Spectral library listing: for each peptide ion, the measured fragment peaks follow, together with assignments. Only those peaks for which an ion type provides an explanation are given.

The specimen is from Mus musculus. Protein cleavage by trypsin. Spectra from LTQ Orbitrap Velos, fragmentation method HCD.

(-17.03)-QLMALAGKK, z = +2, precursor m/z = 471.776
	84.045  8 (a1)
	84.081  29 (imm. K-NH3)
	86.097  83 (imm. L/I)
	101.071  3 (imm. Q)
	104.053  100 (imm. M)
	129.066  3 (internal AG)
	129.102  80 (y1-H2O)
	130.086  14 (y1-NH3)
	147.113  26 (y1)
	157.133  8 (internal AL-CO)
	175.089  10 (internal MA-CO)
	185.128  9 (internal AL)
	186.124  39 (internal GK)
	197.129  33 (a2)
	203.085  10 (internal MA)
	328.166  4 (a3)
	332.229  21 (y3)
	356.163  64 (b3)
	359.718  4 (y7^2+)
	403.266  42 (y4)
	427.201  15 (b4)
	516.350  28 (y5)
	587.386  27 (y6)
	718.423  5 (y7)
Match probability: 99%

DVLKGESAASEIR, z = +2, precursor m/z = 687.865
	158.091  5 (y1-NH3)
	175.119  27 (y1)
	187.107  54 (a2)
	215.102  46 (b2)
	288.203  31 (y2)
	504.278  5 (y4)
	513.302  5 (b5)
	524.277  23 (y10^2+)
	575.309  8 (y5)
	646.352  9 (y6)
	733.382  26 (y7)
	862.424  12 (y8)
	919.446  100 (y9)
	1047.539  26 (y10)
Match probability: 99%